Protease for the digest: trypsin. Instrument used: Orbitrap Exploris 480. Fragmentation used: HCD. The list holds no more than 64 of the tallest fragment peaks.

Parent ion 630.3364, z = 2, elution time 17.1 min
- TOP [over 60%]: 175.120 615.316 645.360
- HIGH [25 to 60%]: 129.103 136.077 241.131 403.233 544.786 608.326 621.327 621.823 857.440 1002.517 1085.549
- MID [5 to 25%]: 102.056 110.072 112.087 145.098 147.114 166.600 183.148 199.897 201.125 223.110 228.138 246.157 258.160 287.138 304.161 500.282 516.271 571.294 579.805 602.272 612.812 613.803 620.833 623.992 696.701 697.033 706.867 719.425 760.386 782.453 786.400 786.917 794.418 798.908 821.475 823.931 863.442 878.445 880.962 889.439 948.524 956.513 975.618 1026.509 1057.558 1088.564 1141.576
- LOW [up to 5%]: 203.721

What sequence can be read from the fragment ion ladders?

Precursor m/z 630.3364, charge 2+, neutral mass 1258.658 Da.

y ladder, read from the C-terminal end, beginning with water plus a proton (19.018):
y1 175.120: +156.102 = R
y2 304.161: +129.041 = E
y3 403.233: +99.072 = V
y5 645.360: +242.127 = a gap that fits E + L/I, or K + N (order open)
y6 760.386: +115.026 = D
y7 889.439: +129.053 = E
y8 1002.517: +113.078 = L/I
From the end of the y ladder to the whole peptide (MH+): 257.15 = a gap that fits E + K, or R + T (order open)

Reading from the N-terminal end, the b series starts at a proton (1.007):
b2 258.160: +257.153 = a gap that fits E + K, or R + T (order open)
b4 500.282: +242.122 = a gap that fits E + L/I, or K + N (order open)
b5 615.316: +115.034 = D
b7 857.440: +242.124 = a gap that fits E + L/I, or K + N (order open)
b8 956.513: +99.073 = V
b9 1085.549: +129.036 = E
What is left from the last b ion to MH+ less water: 156.11 = R

That gives [257.153 Da]LED[242.124 Da]VER; these steps do not settle the rest. L = Leu or Ile.

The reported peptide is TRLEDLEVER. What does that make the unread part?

TR weighs 257.149, for the gap of 257.153.
LE weighs 242.127, for the gap of 242.124.
Peptide mass: 1258.652 Da (calculated).

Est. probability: 99%
Peak labels: 175.120 y1; 645.360 y5; 615.316 b5; 1002.517 y8; 1085.549 b9; 857.440 b7; 241.131 b2-NH3; 403.233 y3; 621.823 prec-NH3^2; 621.327 prec-H2O^2; 956.513 b8; 889.439 y7; 760.386 y6; 500.282 b4; 571.294 y9-NH3^2; 102.056 imm(E); 579.805 y9^2; 1057.558 a9; 258.160 b2; 1141.576 y9-NH3; 112.087 imm(R-NH3); 287.138 y2-NH3; 304.161 y2